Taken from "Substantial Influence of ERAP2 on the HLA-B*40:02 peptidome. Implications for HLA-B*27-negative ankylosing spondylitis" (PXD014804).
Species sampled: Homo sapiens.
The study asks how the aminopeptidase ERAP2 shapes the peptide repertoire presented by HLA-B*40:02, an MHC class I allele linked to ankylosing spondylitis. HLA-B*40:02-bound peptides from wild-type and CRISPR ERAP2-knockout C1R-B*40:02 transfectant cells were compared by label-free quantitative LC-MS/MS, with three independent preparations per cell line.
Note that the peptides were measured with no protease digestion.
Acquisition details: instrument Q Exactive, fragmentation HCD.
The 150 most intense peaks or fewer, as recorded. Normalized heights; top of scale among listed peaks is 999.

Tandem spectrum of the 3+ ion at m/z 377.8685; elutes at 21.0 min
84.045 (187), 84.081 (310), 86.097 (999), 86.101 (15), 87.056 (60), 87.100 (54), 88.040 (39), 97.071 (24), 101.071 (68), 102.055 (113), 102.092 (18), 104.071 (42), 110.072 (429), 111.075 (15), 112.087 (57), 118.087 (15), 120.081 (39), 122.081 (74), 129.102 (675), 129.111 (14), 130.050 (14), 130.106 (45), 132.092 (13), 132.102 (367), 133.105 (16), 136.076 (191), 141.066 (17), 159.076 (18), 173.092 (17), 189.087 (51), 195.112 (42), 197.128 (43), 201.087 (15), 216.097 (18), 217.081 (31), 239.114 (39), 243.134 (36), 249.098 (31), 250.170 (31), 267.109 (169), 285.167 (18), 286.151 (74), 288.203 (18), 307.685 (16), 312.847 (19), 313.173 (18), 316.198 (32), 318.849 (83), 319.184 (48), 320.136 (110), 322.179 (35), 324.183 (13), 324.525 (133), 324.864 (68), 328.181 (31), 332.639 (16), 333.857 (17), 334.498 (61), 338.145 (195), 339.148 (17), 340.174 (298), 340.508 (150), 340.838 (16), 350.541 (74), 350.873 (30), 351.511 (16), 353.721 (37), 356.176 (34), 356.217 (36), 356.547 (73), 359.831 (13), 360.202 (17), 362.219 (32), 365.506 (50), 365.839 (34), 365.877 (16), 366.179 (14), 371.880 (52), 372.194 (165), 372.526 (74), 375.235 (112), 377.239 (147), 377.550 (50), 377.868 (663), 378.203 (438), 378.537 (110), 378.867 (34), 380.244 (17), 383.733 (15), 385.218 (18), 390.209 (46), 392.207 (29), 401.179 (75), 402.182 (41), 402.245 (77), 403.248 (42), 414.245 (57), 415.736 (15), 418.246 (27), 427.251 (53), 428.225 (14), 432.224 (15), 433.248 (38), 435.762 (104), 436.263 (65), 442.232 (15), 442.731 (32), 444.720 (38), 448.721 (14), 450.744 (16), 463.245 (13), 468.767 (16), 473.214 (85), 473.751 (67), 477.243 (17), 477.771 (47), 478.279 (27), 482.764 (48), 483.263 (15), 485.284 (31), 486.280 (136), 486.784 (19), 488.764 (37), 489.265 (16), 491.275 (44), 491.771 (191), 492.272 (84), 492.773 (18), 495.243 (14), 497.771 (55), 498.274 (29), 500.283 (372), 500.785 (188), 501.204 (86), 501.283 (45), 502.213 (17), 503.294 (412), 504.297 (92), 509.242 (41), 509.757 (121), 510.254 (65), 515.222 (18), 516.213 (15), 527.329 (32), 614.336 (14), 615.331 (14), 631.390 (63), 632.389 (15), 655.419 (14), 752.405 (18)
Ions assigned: 132.102 is y1+ +L, 375.235 is y3+ +RS, 503.294 is y4+ +Q, 631.390 is y5+ +K, 316.198 is y5++, 433.248 is y7++ +AY, 497.771 is y8++ +E, 267.109 is b2+ +HE, 338.145 is b3+ +A, 501.204 is b4+ +Y, 485.284 is y4-H2O+, 307.685 is y5-NH3++, 488.764 is y8-H2O++, 249.098 is b2-H2O+, 320.136 is b3-H2O+, 448.721 is b7-NH3++, 239.114 is a2+, 473.214 is a4+, 372.194 is prec-NH3+++, 377.868 is prec+++, 173.092 is internal EA-CO, 201.087 is internal EA, 285.167 is internal QR, 84.045 is imm(E-H2O), 84.081 is imm(K-NH3), 86.097 is imm(L/I), 101.071 is imm(Q), 102.055 is imm(E), 110.072 is imm(H), 112.087 is imm(R-NH3), 136.076 is imm(Y), 87.100 is imm(L/I) isotope, 111.075 is imm(H) isotope, 133.105 is y1+ isotope, 339.148 is b3+ isotope, 372.526 is prec-NH3+++ isotope, 378.203 is prec+++ isotope, 378.537 is prec+++ 2nd isotope, 489.265 is y8-H2O++ isotope, 498.274 is y8++ isotope, 504.297 is y4+ isotope, 632.389 is y5+ isotope
Peptide: HEAYKQRSL
Reliability: 99%
Modifications: none | Chemical formula: C49H78N16O15 | Calculated mass: 1130.5833 Da | Intensity explained: 51% | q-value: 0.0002 | Protein's organism: Homo sapiens